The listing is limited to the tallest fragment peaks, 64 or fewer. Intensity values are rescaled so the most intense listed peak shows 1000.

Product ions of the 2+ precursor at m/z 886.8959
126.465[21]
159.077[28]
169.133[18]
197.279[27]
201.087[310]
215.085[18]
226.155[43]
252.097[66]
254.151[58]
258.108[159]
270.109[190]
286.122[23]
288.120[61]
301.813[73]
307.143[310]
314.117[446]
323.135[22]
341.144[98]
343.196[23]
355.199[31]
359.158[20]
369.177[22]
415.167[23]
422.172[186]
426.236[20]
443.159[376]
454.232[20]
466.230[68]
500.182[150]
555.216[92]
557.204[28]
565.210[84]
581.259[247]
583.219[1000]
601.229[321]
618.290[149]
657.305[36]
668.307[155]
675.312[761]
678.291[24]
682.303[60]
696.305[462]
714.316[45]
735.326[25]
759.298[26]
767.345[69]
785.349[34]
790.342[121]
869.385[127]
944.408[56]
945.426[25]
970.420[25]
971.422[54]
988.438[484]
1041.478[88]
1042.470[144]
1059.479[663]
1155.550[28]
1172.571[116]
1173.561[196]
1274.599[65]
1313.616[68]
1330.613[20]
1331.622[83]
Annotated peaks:
159.077  int(GT)
201.087  int(AE)
215.085  a2
254.151  int(GPV)
258.108  int(AEG)
270.109  int(PDG)
286.122  a3
288.120  int(EGT)
307.143  y2
314.117  b3
343.196  int(GTIA)
359.158  int(AEGT)
369.177  int(DGPV)
415.167  a4
422.172  y3
443.159  b4
466.230  int(PDGPV)
500.182  b5
581.259  int(PDGPVD)
583.219  b6-H2O
601.229  b6
618.290  y5
657.305  y6-H2O
675.312  y6
696.305  b7-H2O
714.316  b7
767.345  b8-H2O
785.349  b8
790.342  y7
869.385  y8-H2O
970.420  y9-H2O
971.422  y9-NH3
988.438  y9
1041.478  y10-H2O
1059.479  y10
1155.550  y11-NH3
1172.571  y11
1313.616  y13-NH3
Interpretation: C[Pyro-carbamidomethyl]VAEGTIATPDGPVDC[Carbamidomethyl]K (likely, 70%)

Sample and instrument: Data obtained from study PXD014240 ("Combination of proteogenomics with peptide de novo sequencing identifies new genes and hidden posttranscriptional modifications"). The biological material was derived from Sordaria macrospora. The sample: strain: R19027 (wild type); genotype: wild type; genome: PRJNA391581; material: mycelium; time: 7 days; medium: BMM liquid medium; method: trypsin digestion, pH 8. Enzymatic digestion was performed using trypsin.